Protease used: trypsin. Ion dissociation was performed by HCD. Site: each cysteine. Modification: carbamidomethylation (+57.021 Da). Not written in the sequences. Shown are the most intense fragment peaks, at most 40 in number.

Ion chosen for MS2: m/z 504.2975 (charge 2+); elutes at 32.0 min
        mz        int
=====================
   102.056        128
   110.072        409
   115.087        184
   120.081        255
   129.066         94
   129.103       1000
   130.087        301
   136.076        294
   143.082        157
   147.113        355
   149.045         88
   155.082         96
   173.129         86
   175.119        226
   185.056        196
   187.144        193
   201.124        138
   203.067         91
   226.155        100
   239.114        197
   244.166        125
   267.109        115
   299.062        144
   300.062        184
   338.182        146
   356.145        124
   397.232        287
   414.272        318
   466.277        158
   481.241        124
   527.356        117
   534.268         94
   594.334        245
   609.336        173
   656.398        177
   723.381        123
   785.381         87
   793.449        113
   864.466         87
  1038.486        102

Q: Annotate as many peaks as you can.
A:
- immonium E, 102.056
- immonium H, 110.072
- y1-H2O+, 129.103
- y1-NH3+, 130.087
- y1+, 147.113
- a2+, 187.144
- y7++, 397.232
- y4+, 414.272
- b4+, 481.241
- y5+, 527.356
- y6+, 656.398

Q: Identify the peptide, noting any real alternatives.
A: LTHELPGIK (99%)

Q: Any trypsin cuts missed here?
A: None were missed.

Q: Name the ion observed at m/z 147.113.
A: For m/z 147.113, the assignment is y1+: the last residue (K), charge 1+.

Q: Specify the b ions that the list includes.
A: b4.

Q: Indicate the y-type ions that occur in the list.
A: y1, y4, y5, y6 and y7.